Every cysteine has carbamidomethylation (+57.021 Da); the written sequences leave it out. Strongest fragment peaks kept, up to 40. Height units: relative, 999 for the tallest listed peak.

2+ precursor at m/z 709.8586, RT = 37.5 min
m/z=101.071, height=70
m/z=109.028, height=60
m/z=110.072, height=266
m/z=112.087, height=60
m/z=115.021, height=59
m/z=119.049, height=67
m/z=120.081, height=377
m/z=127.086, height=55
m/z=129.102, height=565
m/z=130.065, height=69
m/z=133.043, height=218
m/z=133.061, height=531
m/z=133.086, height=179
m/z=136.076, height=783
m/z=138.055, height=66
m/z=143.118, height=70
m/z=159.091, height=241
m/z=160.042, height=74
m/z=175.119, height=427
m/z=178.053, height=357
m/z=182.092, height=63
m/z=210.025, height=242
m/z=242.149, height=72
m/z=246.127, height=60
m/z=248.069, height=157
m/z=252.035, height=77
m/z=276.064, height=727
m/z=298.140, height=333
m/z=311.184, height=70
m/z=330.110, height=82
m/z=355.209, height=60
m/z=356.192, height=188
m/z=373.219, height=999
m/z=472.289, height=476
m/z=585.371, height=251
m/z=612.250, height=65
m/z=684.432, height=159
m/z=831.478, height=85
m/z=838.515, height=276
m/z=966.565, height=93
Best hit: DCIQAM[Oxidation]VIVPTR
Confidence: secure, 99%
Competing matches: none in contention
Theoretical neutral mass: 1417.7058 Da; Precursor error: -2.2 ppm; Intensity explained: 44%; Bonds covered: 6 of 11; Organism: Xenopus laevis; Observed mass: 1417.703 Da
Fragment annotation: 101.071 (Imm-Q), 112.087 (Imm-R-NH3), 133.043 (Imm-C(cam)), 175.119 (y1), 248.069 (a2), 276.064 (b2), 355.209 (y3-H2O), 356.192 (y3-NH3), 373.219 (y3), 472.289 (y4), 585.371 (y5), 831.478 (y7), 838.515 (y8-CH4SO)

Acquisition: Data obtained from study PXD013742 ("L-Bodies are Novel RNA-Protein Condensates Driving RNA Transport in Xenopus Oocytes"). The sample was taken from Xenopus laevis. Formaldehyde cross-linked oocyte lysate, Sephacryl S400 size-exclusion, immunoprecipitation of void fractions, tryptic digestion, C18 Sep-Pak desalting; 90 min reversed-phase C18 gradient on Agilent 1200 HPLC with Q Exactive Plus. The sample: material: oocyte lysate, cross-linked, size-exclusion void-volume fractions; time: stage II oocyte. Protein digestion was performed with trypsin.